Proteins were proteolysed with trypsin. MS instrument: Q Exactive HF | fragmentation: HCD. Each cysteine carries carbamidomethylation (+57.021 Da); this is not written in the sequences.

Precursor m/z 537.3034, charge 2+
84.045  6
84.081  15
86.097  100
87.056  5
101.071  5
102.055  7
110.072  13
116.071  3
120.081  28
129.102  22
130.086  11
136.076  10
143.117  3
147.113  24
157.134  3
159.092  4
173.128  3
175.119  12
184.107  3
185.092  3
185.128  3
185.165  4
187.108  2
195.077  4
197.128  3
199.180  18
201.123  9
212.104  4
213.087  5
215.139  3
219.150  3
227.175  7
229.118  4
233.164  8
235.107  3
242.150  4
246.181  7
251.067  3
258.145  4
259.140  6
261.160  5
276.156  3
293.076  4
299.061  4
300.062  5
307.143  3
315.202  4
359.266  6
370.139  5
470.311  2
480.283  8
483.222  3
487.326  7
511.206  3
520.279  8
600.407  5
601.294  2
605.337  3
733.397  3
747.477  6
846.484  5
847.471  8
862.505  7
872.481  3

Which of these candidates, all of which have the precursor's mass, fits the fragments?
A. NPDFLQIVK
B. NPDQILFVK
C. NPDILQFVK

The answer is NPDFLQIVK, option A.

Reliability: 0.99
Interpreted peaks: immonium Q-NH3 (84.045), immonium K-NH3 (84.081), immonium L/I (86.097), a1 (87.056), immonium Q (101.071), immonium F (120.081), y1-H2O (129.102), y1-NH3 (130.086), y1 (147.113), a2 (184.107), int(PD-CO) (185.092), b2-NH3 (195.077), b2 (212.104), int(PD) (213.087), int(FL-CO) (233.164), int(LQ) (242.150), y2 (246.181), int(FL) (261.160), y3 (359.266), y8++ (480.283), y4 (487.326), y5 (600.407), y6 (747.477), y7 (862.505)